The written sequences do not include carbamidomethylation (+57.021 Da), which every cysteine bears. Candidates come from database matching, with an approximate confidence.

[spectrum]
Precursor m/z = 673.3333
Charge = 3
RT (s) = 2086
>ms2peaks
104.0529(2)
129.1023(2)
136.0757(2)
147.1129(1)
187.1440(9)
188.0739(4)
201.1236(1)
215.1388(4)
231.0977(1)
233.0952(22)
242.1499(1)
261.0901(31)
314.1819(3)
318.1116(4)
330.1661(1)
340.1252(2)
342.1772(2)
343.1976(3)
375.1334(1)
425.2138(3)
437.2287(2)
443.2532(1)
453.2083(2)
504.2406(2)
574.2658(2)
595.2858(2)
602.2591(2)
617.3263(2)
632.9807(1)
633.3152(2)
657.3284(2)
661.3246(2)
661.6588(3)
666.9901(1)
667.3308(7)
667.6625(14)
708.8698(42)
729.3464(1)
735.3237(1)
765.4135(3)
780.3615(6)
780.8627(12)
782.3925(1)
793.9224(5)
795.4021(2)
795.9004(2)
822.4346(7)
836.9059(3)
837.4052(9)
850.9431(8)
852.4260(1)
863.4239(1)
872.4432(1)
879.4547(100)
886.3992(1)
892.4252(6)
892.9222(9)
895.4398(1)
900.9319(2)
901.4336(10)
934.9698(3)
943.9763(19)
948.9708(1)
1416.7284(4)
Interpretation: MEGGGGIPLETLKEESQSR (99%)
Chemical formula: C83H140N24O32S; Matched intensity: 72%; Bond coverage: 9 of 18; Precursor neutral mass: 2016.978 Da
Identified fragments: 735.3237 y_6, 863.4239 y_7, 1416.7284 y_12, 708.8698 y_12++, 765.4135 y_13++, 793.9224 y_14++, 822.4346 y_15++, 850.9431 y_16++, 879.4547 y_17++, 943.9763 y_18++, 261.0901 b_2, 318.1116 b_3, 375.1334 b_4, 602.2591 b_7, 595.2858 y_10-NH3++, 934.9698 y_18-H2O++, 233.0952 a_2, 574.2658 a_7, 667.3308 parent-H2O+++, 667.6625 parent-NH3+++, 187.1440 int. TL-CO, 215.1388 int. TL, 231.0977 int. ET, 104.0529 imm(M)

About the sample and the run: The sample: run type: standard. Fragmentation: HCD. No biological sample was used; the peptides were synthesised.